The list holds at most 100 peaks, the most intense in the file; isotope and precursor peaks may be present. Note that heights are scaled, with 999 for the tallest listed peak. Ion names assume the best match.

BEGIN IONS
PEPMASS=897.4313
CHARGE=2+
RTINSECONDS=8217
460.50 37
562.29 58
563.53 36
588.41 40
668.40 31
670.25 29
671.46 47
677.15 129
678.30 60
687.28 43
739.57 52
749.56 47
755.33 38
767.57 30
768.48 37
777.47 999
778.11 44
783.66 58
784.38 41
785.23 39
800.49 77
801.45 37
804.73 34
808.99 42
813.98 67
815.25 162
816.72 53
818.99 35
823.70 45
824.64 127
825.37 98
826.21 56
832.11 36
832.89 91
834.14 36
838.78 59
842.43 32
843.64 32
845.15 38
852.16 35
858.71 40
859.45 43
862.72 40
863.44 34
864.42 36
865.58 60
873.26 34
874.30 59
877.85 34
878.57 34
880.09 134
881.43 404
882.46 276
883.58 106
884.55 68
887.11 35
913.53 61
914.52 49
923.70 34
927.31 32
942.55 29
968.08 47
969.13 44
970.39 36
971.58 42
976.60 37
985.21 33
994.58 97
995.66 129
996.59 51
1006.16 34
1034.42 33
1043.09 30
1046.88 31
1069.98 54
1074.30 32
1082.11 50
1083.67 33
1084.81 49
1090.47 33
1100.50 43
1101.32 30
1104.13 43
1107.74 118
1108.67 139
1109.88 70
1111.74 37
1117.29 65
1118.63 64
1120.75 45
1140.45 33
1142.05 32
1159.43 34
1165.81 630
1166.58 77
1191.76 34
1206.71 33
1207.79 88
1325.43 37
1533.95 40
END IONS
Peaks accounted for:
562.29	y5
588.41	b5
677.15	y6
678.30	y6 13C
687.28	b6
800.49	b7
801.45	b7 13C
824.64	y7 or b15²⁺
863.44	y8-H2O
864.42	y8-NH3
881.43	y8
882.46	y8 13C
913.53	b8
976.60	y9-H2O
994.58	y9
1107.74	y10
1206.71	y11
Rank 1: AC(+57.02)NLEVILGFDGSRDQ [99%]
Modified residues: carbamidomethylation on C2
Formula: C75H120N22O27S
Precursor mass error: +3.7 ppm
Matched intensity: 23%
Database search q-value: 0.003
Observed mass: 1792.848 Da
Order taken from the database: A1-E5, G9-F10, G12-Q16

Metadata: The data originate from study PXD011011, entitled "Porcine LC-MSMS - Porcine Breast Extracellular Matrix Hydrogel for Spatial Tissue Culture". Source organism: Sus scrofa domesticus. Conditions of this sample: material: decellularized breast fatty tissue extracellular matrix. The peptides come from proteins digested with trypsin. Acquired on LTQ Orbitrap Elite. Low-resolution MS/MS; allow 0.5 m/z on fragment masses.